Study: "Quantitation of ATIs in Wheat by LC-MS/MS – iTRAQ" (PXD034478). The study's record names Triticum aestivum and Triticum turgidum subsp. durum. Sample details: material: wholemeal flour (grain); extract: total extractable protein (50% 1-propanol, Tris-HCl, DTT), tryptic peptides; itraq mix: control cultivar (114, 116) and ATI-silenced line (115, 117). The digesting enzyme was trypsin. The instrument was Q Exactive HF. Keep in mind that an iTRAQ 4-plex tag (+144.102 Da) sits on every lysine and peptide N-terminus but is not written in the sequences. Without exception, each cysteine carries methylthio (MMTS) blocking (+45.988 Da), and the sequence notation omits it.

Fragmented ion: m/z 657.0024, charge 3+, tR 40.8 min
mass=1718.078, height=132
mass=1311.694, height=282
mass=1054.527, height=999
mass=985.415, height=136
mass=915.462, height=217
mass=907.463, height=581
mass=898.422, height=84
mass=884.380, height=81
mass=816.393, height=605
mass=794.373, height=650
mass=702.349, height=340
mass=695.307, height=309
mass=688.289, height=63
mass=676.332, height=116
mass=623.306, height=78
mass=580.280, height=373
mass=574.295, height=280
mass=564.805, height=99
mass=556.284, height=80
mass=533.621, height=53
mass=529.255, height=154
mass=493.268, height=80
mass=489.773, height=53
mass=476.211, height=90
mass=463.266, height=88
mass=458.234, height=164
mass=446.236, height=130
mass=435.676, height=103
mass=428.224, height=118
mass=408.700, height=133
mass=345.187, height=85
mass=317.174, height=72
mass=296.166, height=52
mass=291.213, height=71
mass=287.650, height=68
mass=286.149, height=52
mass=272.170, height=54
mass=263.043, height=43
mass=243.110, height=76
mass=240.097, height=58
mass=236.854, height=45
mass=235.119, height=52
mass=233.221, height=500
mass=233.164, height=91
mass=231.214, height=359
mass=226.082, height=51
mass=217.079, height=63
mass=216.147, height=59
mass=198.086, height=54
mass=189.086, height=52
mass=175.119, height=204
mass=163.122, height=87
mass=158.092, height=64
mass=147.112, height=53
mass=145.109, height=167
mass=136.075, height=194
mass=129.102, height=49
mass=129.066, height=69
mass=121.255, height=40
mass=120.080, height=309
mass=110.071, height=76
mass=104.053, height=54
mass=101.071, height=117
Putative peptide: AETQQNVFIVDNYGAR
Confidence: near certain, 99%
Elemental formula: C83[13C]3H133N24[15N]O28
Theoretical neutral mass: 1967.9823 Da
Error: +1.6 ppm
Share of listed intensity explained: 61%
Cleavages seen: 12 of 15
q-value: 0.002
Precursor neutral mass: 1967.985 Da
Cleavage: one end was not made by the enzyme
Order not shown by the fragments: N12-A15
Peak labels:
mass=1718.078, height=132 = ?
mass=1311.694, height=282 = ?
mass=1054.527, height=999 = y9
mass=985.415, height=136 = ?
mass=915.462, height=217 = b7
mass=907.463, height=581 = y8
mass=898.422, height=84 = b7-17
mass=884.380, height=81 = ?
mass=816.393, height=605 = b6
mass=794.373, height=650 = y7
mass=702.349, height=340 = b5
mass=695.307, height=309 = y6
mass=688.289, height=63 = ?
mass=676.332, height=116 = ?
mass=623.306, height=78 = ?
mass=580.280, height=373 = y5
mass=574.295, height=280 = b4
mass=564.805, height=99 = ?
mass=556.284, height=80 = b4-18
mass=533.621, height=53 = ?
mass=529.255, height=154 = ?
mass=493.268, height=80 = ?
mass=489.773, height=53 = ?
mass=476.211, height=90 = ?
mass=463.266, height=88 = ?
mass=458.234, height=164 = ?
mass=446.236, height=130 = b3
mass=435.676, height=103 = ?
mass=428.224, height=118 = b3-18
mass=408.700, height=133 = ?
mass=345.187, height=85 = b2
mass=317.174, height=72 = ?
mass=296.166, height=52 = ?
mass=291.213, height=71 = ?
mass=287.650, height=68 = ?
mass=286.149, height=52 = y3-17
mass=272.170, height=54 = ?
mass=263.043, height=43 = ?
mass=243.110, height=76 = QN internal
mass=240.097, height=58 = ?
mass=236.854, height=45 = ?
mass=235.119, height=52 = ?
mass=233.221, height=500 = ?
mass=233.164, height=91 = ?
mass=231.214, height=359 = ?
mass=226.082, height=51 = ?
mass=217.079, height=63 = ?
mass=216.147, height=59 = b1
mass=198.086, height=54 = ?
mass=189.086, height=52 = ?
mass=175.119, height=204 = y1
mass=163.122, height=87 = ?
mass=158.092, height=64 = y1-17
mass=147.112, height=53 = ?
mass=145.109, height=167 = intact tag
mass=136.075, height=194 = imm. Y
mass=129.102, height=49 = ?
mass=129.066, height=69 = GA internal
mass=121.255, height=40 = ?
mass=120.080, height=309 = imm. F
mass=110.071, height=76 = ?
mass=104.053, height=54 = ?
mass=101.071, height=117 = imm. Q